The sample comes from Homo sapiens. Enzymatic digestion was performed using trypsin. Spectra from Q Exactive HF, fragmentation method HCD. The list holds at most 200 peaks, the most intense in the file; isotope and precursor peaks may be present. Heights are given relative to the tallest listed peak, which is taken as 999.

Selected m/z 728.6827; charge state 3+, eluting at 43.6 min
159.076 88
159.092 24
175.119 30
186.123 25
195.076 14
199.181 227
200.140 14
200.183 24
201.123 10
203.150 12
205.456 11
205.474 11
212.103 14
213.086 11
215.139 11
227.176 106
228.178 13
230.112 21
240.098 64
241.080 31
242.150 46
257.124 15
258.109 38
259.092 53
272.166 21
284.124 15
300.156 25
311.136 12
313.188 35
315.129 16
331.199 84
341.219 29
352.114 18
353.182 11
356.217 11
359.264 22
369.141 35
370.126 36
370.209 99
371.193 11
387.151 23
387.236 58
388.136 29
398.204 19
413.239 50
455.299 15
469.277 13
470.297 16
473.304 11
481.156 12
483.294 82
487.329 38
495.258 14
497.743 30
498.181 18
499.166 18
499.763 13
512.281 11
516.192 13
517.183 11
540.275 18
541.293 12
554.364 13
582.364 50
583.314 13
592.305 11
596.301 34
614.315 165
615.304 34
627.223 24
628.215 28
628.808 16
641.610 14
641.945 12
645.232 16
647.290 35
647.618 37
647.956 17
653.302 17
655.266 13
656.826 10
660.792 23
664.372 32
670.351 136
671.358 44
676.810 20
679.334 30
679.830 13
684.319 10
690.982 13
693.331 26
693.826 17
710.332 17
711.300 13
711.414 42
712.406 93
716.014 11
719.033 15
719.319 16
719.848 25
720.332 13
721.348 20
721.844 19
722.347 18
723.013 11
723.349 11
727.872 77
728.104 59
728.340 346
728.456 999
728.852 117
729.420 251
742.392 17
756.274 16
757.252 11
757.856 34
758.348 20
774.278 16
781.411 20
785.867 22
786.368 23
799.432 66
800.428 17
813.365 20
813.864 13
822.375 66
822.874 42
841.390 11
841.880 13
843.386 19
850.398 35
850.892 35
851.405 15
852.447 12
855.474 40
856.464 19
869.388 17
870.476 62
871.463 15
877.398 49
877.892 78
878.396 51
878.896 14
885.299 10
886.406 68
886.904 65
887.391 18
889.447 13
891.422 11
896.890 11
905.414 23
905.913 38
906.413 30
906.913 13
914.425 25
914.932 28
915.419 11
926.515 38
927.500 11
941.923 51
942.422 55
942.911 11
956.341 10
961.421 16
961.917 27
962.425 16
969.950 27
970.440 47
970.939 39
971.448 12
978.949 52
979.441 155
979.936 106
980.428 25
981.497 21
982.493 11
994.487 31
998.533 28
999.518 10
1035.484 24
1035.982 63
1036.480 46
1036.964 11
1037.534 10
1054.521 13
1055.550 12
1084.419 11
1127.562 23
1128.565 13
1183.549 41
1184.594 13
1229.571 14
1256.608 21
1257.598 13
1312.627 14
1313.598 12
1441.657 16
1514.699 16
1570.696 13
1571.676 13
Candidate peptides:
1) ILE[Carbamidomethyl]QEEEEEQAGKPGEPSK: fairly high
Modifications: carbamidomethylation on E3
Molecular formula: C91H146N24O38
Monoisotopic mass: 2183.0230 Da
Cleavages seen: 13 of 18
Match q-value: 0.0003
From protein: Serrate RNA effector molecule homolog (SRRT, Q9BXP5)
Precursor neutral mass: 2183.026 Da
Interpreted peaks: int GK = 186.12; a2 = 199.18; a2 13C = 200.18; b2 = 227.18; b2 13C = 228.18; int QE-28 = 230.11; int QE-18 = 240.10; int EE-18 = 241.08; int QAG = 257.12; int QE = 258.11; int EE = 259.09; int PGE = 284.12; int LE[Carbamidomethyl] = 300.16; y3-18 = 313.19; int E[Carbamidomethyl]Q = 315.13; y3 = 331.20; int QEE-18 = 369.14; int EEE-18 = 370.13; int QEE = 387.15; int EEE = 388.14; b3 = 413.24; y10(2+) = 499.76; int QEEE = 516.19; int EEEE = 517.18; b4 = 541.29; y6-18 = 596.30; y6 = 614.32; y12(2+) = 628.81; b5 = 670.35; b5 13C = 671.36; y13-18(2+) = 684.32; y13(2+) = 693.33; y13(2+) 13C = 693.83; prec-17(3+) = 723.01; prec-17(3+) 13C = 723.35; y14(2+) = 757.86; y8-18 = 781.41; b13(2+) = 785.87; b13(2+) 13C = 786.37; y8 = 799.43; y8 13C = 800.43; y15-18(2+) = 813.37; y15-18(2+) 13C = 813.86; y15(2+) = 822.38; y15(2+) 13C = 822.87; y9-18 = 852.45; y9 = 870.48; y16-18(2+) = 877.40; y16-17(2+) = 877.89; y16-17(2+) 13C = 878.40; y16-17(2+) 13C2 = 878.90; y16(2+) = 886.41; y16(2+) 13C = 886.90; y17-18(2+) = 970.44; y17-18(2+) 13C = 970.94; y17-18(2+) 13C2 = 971.45; y17(2+) = 979.44; y17(2+) 13C = 979.94; y10-17 = 981.50; y10-17 13C = 982.49; y10 = 998.53; y18(2+) = 1035.98; y18(2+) 13C = 1036.48; y11 = 1127.56; y11 13C = 1128.57; y12 = 1256.61; y14 = 1514.70